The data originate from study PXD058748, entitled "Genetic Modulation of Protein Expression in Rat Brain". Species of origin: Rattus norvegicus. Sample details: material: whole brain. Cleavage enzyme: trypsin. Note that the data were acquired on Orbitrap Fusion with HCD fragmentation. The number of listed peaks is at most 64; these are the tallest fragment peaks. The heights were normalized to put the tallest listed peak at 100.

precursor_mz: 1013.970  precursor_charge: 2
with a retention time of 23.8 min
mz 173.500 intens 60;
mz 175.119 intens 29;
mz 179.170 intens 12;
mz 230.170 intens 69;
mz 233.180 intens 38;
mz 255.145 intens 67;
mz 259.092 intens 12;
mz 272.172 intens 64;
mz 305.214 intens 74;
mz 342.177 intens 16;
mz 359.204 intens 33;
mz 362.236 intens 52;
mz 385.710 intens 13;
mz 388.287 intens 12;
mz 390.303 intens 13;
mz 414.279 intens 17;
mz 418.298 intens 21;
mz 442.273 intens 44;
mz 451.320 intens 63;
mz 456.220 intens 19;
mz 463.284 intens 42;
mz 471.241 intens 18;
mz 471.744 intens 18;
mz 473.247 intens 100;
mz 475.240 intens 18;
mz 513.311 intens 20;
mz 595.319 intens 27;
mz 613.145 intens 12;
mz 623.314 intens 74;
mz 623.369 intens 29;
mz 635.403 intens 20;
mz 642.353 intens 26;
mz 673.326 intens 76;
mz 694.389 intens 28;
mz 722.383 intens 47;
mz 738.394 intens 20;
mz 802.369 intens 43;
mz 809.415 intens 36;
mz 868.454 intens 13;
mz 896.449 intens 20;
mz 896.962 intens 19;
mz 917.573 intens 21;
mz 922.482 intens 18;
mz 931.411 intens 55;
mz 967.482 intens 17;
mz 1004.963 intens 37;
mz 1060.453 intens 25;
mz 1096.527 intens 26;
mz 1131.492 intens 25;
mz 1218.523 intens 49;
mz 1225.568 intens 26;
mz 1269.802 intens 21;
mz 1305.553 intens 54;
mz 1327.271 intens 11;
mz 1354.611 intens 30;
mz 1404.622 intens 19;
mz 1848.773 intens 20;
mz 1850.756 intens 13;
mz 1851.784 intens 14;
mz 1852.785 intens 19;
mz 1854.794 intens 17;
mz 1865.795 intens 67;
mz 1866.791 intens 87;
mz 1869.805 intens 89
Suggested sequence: [+304.2071]-GTC[+57.0215]VSSAEEEAENSPR, 0.99
PTMs: a TMTpro tag on the N-terminus and carbamidomethylation on C3; Theoretical neutral mass: 2025.9234 Da; Matched intensity: 56%; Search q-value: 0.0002; From protein: Ephrin type-A receptor 7 (Epha7, P54759); Protein positions: 232-247; Precursor neutral mass: 2025.925 Da; Residues whose order the peaks leave open: A11-E12
What each peak is:
mz,ion
175.119,y1
255.145,y2-NH3
259.092,internal EE
272.172,y2
305.214,tag ion
342.177,y3-NH3
359.204,y3
362.236,b1
456.220,y4-NH3
463.284,b2
473.247,y4
595.319,a3
623.314,b3
673.326,y6
694.389,a4
722.383,b4
802.369,y7
809.415,b5
868.454,a6
896.449,b6
931.411,y8
967.482,b7
1004.963,precursor-H2O²⁺
1060.453,y9
1096.527,b8
1131.492,y10
1218.523,y11
1225.568,b9
1305.553,y12
1354.611,b10
1404.622,y13